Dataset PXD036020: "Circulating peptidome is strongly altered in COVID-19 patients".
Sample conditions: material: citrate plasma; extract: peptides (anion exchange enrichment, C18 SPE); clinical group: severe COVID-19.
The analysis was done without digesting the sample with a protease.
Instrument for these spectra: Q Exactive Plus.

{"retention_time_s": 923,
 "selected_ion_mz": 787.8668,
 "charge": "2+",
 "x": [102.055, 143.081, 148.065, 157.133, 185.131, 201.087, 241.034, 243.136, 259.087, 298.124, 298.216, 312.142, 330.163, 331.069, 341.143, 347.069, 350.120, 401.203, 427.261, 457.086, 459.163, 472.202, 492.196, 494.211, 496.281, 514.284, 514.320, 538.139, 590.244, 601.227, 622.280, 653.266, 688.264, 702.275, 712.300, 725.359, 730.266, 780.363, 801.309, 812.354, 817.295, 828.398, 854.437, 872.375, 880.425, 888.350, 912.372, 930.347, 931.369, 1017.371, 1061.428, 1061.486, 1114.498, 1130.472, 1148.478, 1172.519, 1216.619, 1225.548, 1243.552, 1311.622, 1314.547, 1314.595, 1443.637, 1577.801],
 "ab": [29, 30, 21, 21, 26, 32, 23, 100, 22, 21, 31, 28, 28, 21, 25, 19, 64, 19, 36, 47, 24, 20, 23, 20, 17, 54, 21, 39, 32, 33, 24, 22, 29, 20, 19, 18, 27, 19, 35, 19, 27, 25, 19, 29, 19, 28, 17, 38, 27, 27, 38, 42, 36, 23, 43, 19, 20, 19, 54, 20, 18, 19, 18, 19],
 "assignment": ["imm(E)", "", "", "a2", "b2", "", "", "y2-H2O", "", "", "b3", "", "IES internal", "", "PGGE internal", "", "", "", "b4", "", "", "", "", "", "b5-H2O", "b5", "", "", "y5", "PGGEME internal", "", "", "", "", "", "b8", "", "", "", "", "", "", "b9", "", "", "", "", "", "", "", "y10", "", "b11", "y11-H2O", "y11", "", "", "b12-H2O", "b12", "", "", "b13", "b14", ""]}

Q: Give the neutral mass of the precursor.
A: Take the m/z, subtract 1.00728, multiply what remains by 2, and you get 1573.719 Da.

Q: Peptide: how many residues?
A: 15 amino acid residues.

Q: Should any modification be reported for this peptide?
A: No modification to report.

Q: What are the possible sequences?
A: AIIESPGGEMEEAEL (0.99)

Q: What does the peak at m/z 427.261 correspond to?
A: m/z 427.261 corresponds to b4, i.e. the first 4 residues (AIIE), charge 1+.

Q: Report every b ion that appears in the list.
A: b2, b3, b4, b5, b8, b9, b11, b12, b13 and b14.